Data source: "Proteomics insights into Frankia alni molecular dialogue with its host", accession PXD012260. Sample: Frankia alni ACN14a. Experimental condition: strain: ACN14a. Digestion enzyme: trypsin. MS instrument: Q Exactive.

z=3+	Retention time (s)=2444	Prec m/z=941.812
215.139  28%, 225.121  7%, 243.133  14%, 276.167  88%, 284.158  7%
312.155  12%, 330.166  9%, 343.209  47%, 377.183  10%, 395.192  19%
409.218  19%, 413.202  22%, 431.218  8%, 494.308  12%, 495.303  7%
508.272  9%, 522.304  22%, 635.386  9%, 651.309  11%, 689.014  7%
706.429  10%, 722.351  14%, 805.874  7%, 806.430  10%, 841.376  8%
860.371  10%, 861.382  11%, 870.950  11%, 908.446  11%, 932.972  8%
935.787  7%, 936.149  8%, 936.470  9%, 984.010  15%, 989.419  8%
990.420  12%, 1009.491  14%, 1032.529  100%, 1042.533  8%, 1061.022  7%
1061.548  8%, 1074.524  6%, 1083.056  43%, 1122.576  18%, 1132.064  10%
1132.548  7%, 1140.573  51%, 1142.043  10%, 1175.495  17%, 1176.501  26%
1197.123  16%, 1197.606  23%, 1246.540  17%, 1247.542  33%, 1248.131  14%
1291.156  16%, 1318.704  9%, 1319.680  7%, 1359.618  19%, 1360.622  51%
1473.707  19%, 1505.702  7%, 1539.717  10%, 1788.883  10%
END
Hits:
  ELSTIDTPPEERHPVLTSVAPYDTR 0.99
Mods: none | Chemical formula: C123H195N33O43 | Theoretical neutral mass: 2822.4087 Da | Explained intensity: 52% | Cleavages seen: 16 of 24 | Measured neutral mass: 2822.414 Da
Labelled peaks:
276.167,y2 +TR
651.309,y5 +PYD
722.351,y6 +A
908.446,y8 +SV
1009.491,y9 +T
1122.576,y10 +L
1318.704,y12 +PV
806.430,y14++ +RH
870.950,y15++ +E
984.010,y17++ +PE
1032.529,y18++ +P
1083.056,y19++ +T
1140.573,y20++ +D
1197.123,y21++ +I
1291.156,y23++ +ST
243.133,b2 +EL
330.166,b3 +S
431.218,b4 +T
1505.702,b13
1074.524,y19-NH3++
1132.064,y20-NH3++
225.121,b2-H2O
312.155,b3-H2O
413.202,b4-H2O
936.470,b9-H2O
1042.533,b19-H2O++
215.139,a2
936.149,parent-NH3+++
Probably mixed in: VATHILAWEGTDEDPAR, 2+, precursor 940.96. Ions: y3 343.209, b4 409.218, b5 522.304, b6 635.386, b7 706.429, y8 860.371, y9 989.419, y10 1175.495, y11 1246.540, y12 1359.618